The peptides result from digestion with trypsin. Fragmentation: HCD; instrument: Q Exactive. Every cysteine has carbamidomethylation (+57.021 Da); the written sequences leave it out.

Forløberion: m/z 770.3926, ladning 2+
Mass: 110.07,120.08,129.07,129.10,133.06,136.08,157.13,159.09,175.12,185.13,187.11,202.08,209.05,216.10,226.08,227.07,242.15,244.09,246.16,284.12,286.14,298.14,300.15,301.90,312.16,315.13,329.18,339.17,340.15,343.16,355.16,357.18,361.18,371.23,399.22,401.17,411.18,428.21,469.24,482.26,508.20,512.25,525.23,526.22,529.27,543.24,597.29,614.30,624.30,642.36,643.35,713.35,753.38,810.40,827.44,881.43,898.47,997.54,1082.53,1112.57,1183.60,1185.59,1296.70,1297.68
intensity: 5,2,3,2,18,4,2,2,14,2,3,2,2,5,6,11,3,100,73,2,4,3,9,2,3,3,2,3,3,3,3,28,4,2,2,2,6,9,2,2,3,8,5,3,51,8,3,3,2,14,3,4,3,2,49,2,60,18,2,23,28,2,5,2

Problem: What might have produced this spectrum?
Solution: DQIADVAGQIPADAR (0.99)

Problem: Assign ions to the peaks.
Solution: 129.07 (internal AG), 157.13 (internal IA-CO), 175.12 (y1), 185.13 (internal IA), 216.10 (a2), 226.08 (b2-H2O), 227.07 (b2-NH3), 242.15 (internal QI), 244.09 (b2), 246.16 (y2), 284.12 (internal PAD), 286.14 (internal ADV), 300.15 (internal IAD), 329.18 (a3), 339.17 (b3-H2O), 340.15 (b3-NH3), 343.16 (internal DVAG), 355.16 (internal PADA), 357.18 (b3), 361.18 (y3), 399.22 (internal IADV), 428.21 (b4), 512.25 (y5-NH3), 525.23 (b5-H2O), 526.22 (b5-NH3), 529.27 (y5), 543.24 (b5), 713.35 (b7), 753.38 (y7-NH3), 827.44 (y8), 898.47 (y9), 997.54 (y10), 1112.57 (y11), 1183.60 (y12), 1296.70 (y13)

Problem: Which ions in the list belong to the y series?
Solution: y1, y2, y3, y5, y8, y9, y10, y11, y12 and y13.